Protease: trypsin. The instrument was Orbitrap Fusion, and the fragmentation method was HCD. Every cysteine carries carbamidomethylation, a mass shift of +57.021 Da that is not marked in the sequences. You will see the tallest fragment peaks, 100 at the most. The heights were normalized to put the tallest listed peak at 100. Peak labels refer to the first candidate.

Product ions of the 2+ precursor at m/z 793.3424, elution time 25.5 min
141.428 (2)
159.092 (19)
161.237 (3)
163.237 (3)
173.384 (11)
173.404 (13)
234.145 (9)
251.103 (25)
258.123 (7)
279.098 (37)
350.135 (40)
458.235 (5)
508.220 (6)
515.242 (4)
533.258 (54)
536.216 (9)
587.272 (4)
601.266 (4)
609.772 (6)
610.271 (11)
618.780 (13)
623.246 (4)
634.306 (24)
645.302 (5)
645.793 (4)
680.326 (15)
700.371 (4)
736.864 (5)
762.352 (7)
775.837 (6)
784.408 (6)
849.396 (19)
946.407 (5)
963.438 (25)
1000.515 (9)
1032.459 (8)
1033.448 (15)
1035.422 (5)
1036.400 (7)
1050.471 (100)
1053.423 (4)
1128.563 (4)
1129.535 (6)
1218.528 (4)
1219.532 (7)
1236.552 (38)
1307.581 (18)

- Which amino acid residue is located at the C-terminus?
  Lysine, i.e. K.

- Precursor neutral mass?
  Using (m/z − 1.00728) × 2, the mass is 1584.670 Da.

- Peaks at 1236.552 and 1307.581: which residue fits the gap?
  Between the peaks lies a gap of 71.029, matching alanine (A), for which the residue mass is 71.037.

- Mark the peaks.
    159.092 imm W
  234.145 y2
  251.103 a2
  258.123 AW internal
  279.098 b2
  350.135 b3
  508.220 a4
  515.242 y5-18
  533.258 y5
  536.216 b4
  609.772 y11-18(2+)
  610.271 y11-17(2+)
  618.780 y11(2+)
  623.246 b5
  634.306 y6
  849.396 y8
  946.407 y9-17
  963.438 y9
  1032.459 y10-18
  1033.448 y10-17
  1035.422 b9-18
  1036.400 b9-17
  1050.471 y10
  1053.423 b9
  1219.532 y11-17
  1236.552 y11
  1307.581 y12

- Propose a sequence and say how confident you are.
  DYAWSNSQTPSDSK (confident)

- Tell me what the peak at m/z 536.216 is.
  m/z 536.216 corresponds to b4, i.e. the first 4 residues (DYAW), charge 1+.

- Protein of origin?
  Putative ABC transporter-binding protein (FEAC_27220, A0A0D8FQH5), residues 290 to 303.

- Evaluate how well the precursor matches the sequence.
  The error is +0.6 ppm relative to the theoretical m/z of 793.3419.

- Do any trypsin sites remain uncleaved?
  Zero.